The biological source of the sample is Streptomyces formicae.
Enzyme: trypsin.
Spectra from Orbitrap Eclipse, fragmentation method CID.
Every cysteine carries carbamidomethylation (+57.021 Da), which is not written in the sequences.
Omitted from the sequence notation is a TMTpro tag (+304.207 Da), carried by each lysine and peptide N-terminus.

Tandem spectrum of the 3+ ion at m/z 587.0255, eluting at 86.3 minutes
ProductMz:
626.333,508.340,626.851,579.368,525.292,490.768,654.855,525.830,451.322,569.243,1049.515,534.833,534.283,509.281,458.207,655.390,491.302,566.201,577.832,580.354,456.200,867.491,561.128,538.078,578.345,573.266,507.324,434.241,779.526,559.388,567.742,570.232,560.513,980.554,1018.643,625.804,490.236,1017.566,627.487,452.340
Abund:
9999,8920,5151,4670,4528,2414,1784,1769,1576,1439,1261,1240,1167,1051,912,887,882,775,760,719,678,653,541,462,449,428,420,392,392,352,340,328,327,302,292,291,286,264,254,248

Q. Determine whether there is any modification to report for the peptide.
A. No.

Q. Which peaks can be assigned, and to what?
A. y1 +K = 451.322, y2 +G = 508.340, y3 +A = 579.368, b5 = 867.491, b6 +I = 980.554, y2-NH3 = 491.302

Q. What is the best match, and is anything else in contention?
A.
1) TSFLNISIAGK | 99%

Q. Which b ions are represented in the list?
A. b5 and b6.

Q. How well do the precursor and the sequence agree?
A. The calculated m/z equals 587.0252; accordingly, the error equals +0.6 ppm.

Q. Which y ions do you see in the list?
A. y1, y2 and y3.